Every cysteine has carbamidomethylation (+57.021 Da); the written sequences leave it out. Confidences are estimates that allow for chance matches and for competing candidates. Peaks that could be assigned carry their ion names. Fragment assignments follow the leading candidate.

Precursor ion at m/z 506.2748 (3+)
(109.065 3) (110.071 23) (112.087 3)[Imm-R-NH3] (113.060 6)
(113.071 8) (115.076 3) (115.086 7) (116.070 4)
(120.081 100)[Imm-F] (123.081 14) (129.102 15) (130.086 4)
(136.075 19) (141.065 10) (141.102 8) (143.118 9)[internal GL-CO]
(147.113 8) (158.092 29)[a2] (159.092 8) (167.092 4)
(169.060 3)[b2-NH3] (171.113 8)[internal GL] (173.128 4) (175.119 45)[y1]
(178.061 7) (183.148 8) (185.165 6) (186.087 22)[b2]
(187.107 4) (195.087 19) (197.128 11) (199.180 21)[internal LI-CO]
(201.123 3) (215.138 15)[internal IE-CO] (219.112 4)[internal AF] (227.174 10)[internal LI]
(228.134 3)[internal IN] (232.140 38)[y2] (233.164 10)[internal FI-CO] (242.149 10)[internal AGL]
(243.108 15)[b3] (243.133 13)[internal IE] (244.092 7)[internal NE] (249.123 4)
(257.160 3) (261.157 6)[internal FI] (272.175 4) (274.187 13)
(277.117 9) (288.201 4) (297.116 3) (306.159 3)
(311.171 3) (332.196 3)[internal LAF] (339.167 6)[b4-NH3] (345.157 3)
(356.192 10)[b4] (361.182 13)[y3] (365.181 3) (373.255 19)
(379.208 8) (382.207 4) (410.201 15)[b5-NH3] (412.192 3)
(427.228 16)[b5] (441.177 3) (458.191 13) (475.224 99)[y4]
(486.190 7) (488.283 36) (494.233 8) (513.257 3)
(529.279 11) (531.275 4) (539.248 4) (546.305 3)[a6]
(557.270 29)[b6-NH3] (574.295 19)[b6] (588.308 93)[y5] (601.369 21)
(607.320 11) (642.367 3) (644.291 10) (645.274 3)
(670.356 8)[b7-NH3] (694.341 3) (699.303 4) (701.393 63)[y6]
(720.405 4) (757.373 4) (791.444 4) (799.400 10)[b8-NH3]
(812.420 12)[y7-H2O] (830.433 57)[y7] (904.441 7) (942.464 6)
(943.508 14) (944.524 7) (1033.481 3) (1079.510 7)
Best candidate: NAGLAFIELINEGR (99%)
Mods: none; Formula: C67H109N19O21; Backbone bonds with an ion: 12 of 13; Source protein: Neurobeachin (Nbea, Q9EPN1); Neutral mass: 1515.803 Da

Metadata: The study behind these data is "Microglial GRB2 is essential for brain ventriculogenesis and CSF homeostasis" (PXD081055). Sample from Mus musculus. Recorded for this sample: material: whole brain; genotype: microglia-specific Grb2 knockout (Cx3cr1-Cre Grb2 fl/fl); health: hydrocephalus. Digestion protease: trypsin. Instrument: Q Exactive Plus (fragmentation by HCD).